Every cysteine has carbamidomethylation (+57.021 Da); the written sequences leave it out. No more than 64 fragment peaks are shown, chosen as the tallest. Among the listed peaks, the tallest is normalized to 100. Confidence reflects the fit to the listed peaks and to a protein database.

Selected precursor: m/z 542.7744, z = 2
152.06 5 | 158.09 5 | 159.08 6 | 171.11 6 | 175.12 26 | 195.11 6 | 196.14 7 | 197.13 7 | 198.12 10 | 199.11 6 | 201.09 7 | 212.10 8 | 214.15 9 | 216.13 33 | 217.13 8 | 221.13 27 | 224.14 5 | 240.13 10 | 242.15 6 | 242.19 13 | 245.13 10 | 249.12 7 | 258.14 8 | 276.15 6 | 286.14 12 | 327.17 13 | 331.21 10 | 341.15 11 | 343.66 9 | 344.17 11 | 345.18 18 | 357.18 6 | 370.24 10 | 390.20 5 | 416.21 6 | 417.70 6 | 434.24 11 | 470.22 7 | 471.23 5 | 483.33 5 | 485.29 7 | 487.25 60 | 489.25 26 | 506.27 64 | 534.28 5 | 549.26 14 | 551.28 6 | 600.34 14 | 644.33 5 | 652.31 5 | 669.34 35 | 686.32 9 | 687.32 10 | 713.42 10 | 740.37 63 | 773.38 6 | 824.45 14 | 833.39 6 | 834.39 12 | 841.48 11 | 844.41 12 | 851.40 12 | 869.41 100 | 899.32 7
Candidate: SKEAYPFSR
Probability: 0.99
Modified residues: none
Chemical formula: C49H73N13O15
Theoretical neutral mass: 1083.5349 Da
Precursor error: -0.6 ppm
Bond coverage: 5 of 8
Source protein: NADP-dependent malic enzyme (maeB, Q5LWG9)
Observed mass: 1083.534 Da
Fragment matches: y1 (175.12); y4 (506.27); y5 (669.34); y6 (740.37); y7 (869.41); b2 (216.13); b3 (345.18); b4 (416.21); y1-NH3 (158.09); y2-NH3 (245.13); y4-NH3 (489.25); y5-NH3 (652.31); y7-H2O (851.40); b2-H2O (198.12); b2-NH3 (199.11); b3-H2O (327.17); int(EA) (201.09); int(KE-H2O) (240.13); int(KE) (258.14)
Another precursor seems to contribute: LKQILPNEK, 2+, precursor 541.83. Ions: b2 (242.19); y2 (276.15); b3 (370.24); y3 (390.20); b4 (483.33); y4 (487.25); y5 (600.34); y6 (713.42); y7 (841.48)

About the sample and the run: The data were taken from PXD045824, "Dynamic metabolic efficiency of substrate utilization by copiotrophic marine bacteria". Organisms in this study: Alteromonas macleodii and Ruegeria pomeroyi DSS-3. Sample details: strain: DSS-3; material: cells; medium: glucose + acetate. Protein digestion was performed with trypsin. Acquisition was done on Orbitrap Fusion.